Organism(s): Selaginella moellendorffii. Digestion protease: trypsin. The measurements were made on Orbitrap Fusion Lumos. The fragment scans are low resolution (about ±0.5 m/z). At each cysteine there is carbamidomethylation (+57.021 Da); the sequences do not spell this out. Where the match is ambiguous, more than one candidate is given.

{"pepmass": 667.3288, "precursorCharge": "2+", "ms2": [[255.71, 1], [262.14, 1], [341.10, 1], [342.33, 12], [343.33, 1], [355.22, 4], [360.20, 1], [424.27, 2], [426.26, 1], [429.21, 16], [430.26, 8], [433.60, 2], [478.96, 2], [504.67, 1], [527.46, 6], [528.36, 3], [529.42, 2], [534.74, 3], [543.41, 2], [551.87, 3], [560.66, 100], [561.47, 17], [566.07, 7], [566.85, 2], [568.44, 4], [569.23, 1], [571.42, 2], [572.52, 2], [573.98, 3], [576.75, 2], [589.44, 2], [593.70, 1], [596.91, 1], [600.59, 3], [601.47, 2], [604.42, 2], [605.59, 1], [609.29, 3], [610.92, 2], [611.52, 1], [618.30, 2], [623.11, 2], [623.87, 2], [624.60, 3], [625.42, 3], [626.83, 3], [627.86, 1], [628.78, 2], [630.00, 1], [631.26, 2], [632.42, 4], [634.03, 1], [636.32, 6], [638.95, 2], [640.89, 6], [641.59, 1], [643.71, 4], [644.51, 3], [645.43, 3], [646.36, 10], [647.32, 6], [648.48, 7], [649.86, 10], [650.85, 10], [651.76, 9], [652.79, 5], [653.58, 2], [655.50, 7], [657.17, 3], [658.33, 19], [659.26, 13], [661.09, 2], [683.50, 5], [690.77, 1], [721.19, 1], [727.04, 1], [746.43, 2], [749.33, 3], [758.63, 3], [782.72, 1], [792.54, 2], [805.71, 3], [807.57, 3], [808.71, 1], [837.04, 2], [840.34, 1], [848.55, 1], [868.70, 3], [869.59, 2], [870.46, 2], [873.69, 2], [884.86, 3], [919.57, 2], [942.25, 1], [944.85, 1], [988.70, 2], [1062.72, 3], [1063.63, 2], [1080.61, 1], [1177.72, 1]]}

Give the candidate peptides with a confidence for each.
VDYASDRPSAPR (probable, 95%)

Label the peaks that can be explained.
y6^2 342.33
y5 527.46
y10^2 560.66
precursor-H2O^2 658.33
y6 683.50
b7 807.57
b7+i 808.71
b10 1062.72
b10+i 1063.63

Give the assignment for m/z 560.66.
m/z 560.66 is y10^2: the last 10 residues (YASDRPSAPR), charge 2+.

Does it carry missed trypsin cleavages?
No site was missed.

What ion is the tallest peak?
Ion: y10^2. m/z: 560.66. Corresponds to the last 10 residues (YASDRPSAPR), charge 2+.